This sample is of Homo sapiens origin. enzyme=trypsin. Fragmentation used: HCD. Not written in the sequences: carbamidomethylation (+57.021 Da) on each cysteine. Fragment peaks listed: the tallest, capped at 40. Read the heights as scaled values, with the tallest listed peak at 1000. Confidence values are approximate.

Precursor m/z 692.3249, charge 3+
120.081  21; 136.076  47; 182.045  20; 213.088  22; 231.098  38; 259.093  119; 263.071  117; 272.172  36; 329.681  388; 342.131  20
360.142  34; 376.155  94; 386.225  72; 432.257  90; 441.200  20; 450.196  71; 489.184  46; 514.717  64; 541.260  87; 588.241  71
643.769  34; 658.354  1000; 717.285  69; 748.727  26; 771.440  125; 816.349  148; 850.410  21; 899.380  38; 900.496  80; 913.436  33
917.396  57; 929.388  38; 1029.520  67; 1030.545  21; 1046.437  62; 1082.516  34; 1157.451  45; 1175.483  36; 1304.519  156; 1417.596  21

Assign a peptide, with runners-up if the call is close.
DM(ox)LPDEVTEEELPEGTVR, probability 0.99

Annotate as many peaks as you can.
mz,ion
213.088,internal-PD
231.098,internal-TE
259.093,internal-EE
263.071,b2+
329.681,y6++
342.131,internal-PDE
360.142,internal-TEE
376.155,b3+
386.225,y7++
432.257,y4+
441.200,internal-PDEV
489.184,internal-TEEE
588.241,b5+
658.354,y6+
717.285,b6+
771.440,y7+
816.349,b7+
850.410,y15++
899.380,b8-H2O+
900.496,y8+
917.396,b8+
1029.520,y9+
1046.437,b9+
1175.483,b10+
1304.519,b11+
1417.596,b12+